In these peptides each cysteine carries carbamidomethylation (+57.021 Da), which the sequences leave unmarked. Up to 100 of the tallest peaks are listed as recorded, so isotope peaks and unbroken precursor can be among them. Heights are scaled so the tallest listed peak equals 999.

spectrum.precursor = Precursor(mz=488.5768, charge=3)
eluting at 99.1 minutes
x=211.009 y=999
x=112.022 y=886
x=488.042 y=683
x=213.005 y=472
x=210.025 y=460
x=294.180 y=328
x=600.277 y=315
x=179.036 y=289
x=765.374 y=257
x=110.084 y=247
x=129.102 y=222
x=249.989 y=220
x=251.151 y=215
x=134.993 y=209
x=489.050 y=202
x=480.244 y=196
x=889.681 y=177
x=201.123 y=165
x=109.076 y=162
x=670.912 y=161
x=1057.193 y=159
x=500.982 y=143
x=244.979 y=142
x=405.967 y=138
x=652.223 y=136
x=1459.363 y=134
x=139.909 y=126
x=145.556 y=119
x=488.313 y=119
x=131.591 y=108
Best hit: LHYDAVGDIGEFK [90%]
Calculated monoisotopic mass: 1462.7092 Da; Share of listed intensity explained: 19%; Backbone bonds with an ion: 5 of 12; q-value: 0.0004; Neutral mass: 1462.709 Da; Order not fixed by the main ion series: L1-H2, Y3-A5, G7-I9, G10-E11, F12-K13
Matched peaks: y1-H2O at 129.102, b2 at 251.151, y2 at 294.180, y4 at 480.244, b5 at 600.277, y7 at 765.374

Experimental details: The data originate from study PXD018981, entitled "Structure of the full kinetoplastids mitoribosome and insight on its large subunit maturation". Species in the dataset: Leishmania tarentolae and Trypanosoma cruzi cruzi. Proteins precipitated in cold ammonium acetate/methanol, digested with trypsin, analysed by nanoLC-MS/MS on a Q Exactive Plus with EASY-nanoLC 1000, label-free. Proteins were digested with trypsin.